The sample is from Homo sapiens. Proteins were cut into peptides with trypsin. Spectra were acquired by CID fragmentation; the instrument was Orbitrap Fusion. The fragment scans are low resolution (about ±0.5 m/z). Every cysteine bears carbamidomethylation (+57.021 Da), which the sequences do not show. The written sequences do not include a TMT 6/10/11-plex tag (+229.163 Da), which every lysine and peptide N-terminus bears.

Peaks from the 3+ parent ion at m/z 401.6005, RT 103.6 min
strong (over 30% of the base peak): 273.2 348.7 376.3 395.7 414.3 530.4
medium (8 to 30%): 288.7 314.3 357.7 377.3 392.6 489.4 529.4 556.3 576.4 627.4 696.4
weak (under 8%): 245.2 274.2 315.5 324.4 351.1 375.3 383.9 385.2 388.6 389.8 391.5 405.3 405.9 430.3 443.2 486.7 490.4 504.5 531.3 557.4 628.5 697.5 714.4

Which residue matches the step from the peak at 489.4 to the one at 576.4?
Observed difference: 87.0. Matching residue: serine (S). Residue mass: 87.0.

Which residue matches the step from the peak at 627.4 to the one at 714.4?
A difference of 87.0 is observed; it matches serine (S), residue mass 87.0.

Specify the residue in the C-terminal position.
The residue is lysine (K).

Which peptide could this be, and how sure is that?
AAALASLK (secure)

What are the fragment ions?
{"y1": 376.3, "y2": 489.4, "y2(2+)": 245.2, "y3": 576.4, "y3(2+)": 288.7, "y4(2+)": 324.4, "b4": 556.3, "b5": 627.4, "b5(2+)": 314.3, "b6": 714.4, "b6(2+)": 357.7, "b7(2+)": 414.3, "b6-H2O": 696.4, "b6-H2O(2+)": 348.7, "b7-H2O(2+)": 405.3, "a1": 273.2, "precursor-H2O(3+)": 395.7, "y1+i": 377.3, "y2+i": 490.4, "b4+i": 557.4, "b5+i": 628.5, "b6-H2O+i": 697.5}